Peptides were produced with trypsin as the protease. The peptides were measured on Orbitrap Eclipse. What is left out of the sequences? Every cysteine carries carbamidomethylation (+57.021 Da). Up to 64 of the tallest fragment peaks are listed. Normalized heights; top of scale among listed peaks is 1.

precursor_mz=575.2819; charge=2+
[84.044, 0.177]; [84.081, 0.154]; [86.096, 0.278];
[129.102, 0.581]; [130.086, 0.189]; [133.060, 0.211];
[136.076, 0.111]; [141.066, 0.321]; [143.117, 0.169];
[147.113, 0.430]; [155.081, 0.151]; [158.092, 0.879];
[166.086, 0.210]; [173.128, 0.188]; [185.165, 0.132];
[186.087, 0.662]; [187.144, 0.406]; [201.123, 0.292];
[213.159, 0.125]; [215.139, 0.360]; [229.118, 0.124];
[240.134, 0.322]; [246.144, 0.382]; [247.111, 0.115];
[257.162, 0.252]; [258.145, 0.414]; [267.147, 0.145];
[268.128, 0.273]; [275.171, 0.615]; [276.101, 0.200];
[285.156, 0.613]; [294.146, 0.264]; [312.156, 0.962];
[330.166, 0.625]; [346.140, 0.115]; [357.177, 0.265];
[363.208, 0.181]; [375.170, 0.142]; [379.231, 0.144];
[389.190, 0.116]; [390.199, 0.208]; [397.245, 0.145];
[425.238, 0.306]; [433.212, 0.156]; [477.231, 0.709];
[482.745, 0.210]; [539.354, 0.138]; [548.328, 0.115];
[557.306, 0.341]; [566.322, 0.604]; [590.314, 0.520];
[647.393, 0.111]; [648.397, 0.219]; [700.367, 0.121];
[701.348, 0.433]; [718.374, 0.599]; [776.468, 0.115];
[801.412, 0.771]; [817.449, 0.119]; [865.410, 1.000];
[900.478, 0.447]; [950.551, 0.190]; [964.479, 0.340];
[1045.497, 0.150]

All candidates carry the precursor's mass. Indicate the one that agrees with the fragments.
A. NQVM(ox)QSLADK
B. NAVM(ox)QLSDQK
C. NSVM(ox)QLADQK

B. Matches among the b and y ions: 2 for A, 12 for B and 3 for C.

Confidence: very strong
Fragment assignments: {"y7": 865.410, "a2": 158.092, "y7-CH4SO": 801.412, "y4": 477.231, "b2": 186.087, "y2": 275.171, "b3": 285.156, "y6": 718.374, "y1-H2O": 129.102, "y5": 590.314, "y8-CH4SO": 900.478, "y6-NH3": 701.348, "y1": 147.113, "y2-NH3": 258.145, "y8": 964.479, "int. LS": 201.123, "imm(L/I)": 86.096, "b3-NH3": 268.128, "a3": 257.162, "y8^2+": 482.745, "y3": 390.199, "int. M(ox)Q": 276.101, "y1-NH3": 130.086, "int. LS-CO": 173.128, "imm(Q-NH3)": 84.044, "y7^2+": 433.212, "imm(K-NH3)": 84.081, "b3-H2O": 267.147, "int. VM(ox)Q": 375.170, "y6-H2O": 700.367, "int. VM(ox)": 247.111}